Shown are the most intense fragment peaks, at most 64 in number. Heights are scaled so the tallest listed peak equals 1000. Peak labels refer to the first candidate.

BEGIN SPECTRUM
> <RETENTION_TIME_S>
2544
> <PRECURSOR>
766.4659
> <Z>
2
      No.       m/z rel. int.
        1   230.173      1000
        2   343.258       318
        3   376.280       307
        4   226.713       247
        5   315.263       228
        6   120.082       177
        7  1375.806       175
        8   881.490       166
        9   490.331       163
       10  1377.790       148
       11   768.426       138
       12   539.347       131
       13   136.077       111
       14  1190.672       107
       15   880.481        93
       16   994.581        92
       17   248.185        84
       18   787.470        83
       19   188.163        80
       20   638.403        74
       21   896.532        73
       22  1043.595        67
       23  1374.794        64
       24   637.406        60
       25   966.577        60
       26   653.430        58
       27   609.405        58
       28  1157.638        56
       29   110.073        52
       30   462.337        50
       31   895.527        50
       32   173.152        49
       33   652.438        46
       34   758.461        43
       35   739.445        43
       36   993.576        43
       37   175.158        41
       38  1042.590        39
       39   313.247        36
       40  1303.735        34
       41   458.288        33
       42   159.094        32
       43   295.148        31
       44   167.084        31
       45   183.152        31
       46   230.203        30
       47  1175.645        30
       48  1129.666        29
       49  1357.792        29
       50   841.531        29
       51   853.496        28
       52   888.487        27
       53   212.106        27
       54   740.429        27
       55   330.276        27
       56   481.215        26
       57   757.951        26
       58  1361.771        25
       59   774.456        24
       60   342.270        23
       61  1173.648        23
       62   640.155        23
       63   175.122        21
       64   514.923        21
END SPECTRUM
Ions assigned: 230.173 (intact tag), 343.258 (b1), 376.280 (y1), 315.263 (a1), 120.082 (imm(F)), 490.331 (b2), 539.347 (y2), 136.077 (imm(Y)), 880.481 (b5), 637.406 (b3), 609.405 (a3), 462.337 (a2), 895.527 (y5), 652.438 (y3), 758.461 (prec-NH3^2 iso1), 993.576 (b6), 1042.590 (y6), 757.951 (prec-NH3^2)
ID: [TMT6plex]-LFFENLYK[TMT6plex], high
Monoisotopic mass: 1530.8852 Da
Mass error: +20.9 ppm
Share of listed intensity explained: 53%
Cleavages seen: 6 of 7
Observed mass: 1530.917 Da

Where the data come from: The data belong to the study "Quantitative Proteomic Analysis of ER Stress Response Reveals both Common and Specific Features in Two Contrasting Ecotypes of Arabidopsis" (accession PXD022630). This one is from Arabidopsis thaliana. Sample conditions: material: whole seedlings. Digestion was done with trypsin. Instrument and fragmentation method: Q Exactive, HCD.